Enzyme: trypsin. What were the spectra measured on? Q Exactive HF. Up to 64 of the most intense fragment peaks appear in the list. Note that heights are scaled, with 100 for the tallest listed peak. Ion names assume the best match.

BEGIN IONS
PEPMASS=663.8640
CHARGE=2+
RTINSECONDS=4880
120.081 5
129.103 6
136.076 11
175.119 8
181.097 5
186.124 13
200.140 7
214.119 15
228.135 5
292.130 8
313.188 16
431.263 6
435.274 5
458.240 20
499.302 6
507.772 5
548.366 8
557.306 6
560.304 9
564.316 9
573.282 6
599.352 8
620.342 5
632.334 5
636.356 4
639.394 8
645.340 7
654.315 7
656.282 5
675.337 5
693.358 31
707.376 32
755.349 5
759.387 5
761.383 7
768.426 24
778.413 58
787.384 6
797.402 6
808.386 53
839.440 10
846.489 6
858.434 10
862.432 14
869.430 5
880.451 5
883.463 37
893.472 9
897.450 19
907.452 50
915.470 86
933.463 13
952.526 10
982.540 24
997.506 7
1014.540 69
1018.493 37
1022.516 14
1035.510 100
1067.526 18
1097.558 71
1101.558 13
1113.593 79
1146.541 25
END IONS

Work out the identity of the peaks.
y4 (431.26), y5 (560.30), y6 (707.38), y7 (778.41), y8 (915.47), y8++ (458.24), y9 (1014.54), y9++ (507.77), y10 (1113.59), y10++ (557.31), b2 (214.12), b3 (313.19), b10 (1067.53), y1-H2O (129.10), y7-NH3 (761.38), y8-H2O (897.45), y9-NH3 (997.51), a2 (186.12), immonium F (120.08)

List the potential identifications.
NVVVHAFENGLK
Posterior probability: 99%
Probable co-eluting peptide: YQQVDEEFLR, charge 2, m/z 663.82; its peaks: y1 (175.12), b2 (292.13), y3 (435.27), y4 (564.32), y5 (693.36), y6 (808.39), y7 (907.45), y8 (1035.51)